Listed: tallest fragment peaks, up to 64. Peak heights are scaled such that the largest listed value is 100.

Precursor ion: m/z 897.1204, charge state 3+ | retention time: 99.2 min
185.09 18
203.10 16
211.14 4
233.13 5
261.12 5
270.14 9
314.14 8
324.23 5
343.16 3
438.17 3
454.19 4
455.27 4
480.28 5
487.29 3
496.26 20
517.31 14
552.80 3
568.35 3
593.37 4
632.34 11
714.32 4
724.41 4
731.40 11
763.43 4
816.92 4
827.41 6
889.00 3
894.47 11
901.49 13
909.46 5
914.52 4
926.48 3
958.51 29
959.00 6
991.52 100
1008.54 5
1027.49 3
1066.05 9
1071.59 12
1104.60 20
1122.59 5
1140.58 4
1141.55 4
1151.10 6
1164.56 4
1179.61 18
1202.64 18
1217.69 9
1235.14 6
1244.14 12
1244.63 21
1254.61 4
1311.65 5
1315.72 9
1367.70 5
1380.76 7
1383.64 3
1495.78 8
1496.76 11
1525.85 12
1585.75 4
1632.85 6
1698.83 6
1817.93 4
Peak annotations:
517.31 y4
632.34 y5 +D
731.40 y6 +V
894.47 y7 +Y
991.52 y8 +P
496.26 y8++
1104.60 y9 +L
552.80 y9++
1217.69 y10 +L
1380.76 y11 +Y
1495.78 y12 +D
1632.85 y13 +H
816.92 y13++
1817.93 y15 +GQ
909.46 y15++
959.00 y16++ +V
1008.54 y17++ +V
1066.05 y18++ +D
1122.59 y19++ +L
1151.10 y20++ +G
1179.61 y21++ +G
1244.14 y22++ +E
203.10 b2 +TT
1585.75 b15
1698.83 b16 +L
185.09 b2-H2O
314.14 b3-H2O
211.14 int. LP
233.13 int. PY-CO
261.12 int. PY
324.23 int. LLP
343.16 int. VDQ
438.17 int. GQHD
487.29 int. YLLP
1244.63 y22++ iso1
Candidate peptides: {"TTEGGLDVVGQHDYLLPYVDQLTR": "99%"}
Monoisotopic mass: 2688.3395 Da | Matched intensity: 66% | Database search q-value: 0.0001 | Order not shown by the fragments: G10-Q11, Q21-R24

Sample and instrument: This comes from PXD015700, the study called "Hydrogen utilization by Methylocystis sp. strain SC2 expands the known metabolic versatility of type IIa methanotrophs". The origin of the sample is Methylocystis hydrogenophila. Sample conditions: strain: SC2; material: cells. The proteins were cleaved with trypsin. Measured on Q Exactive.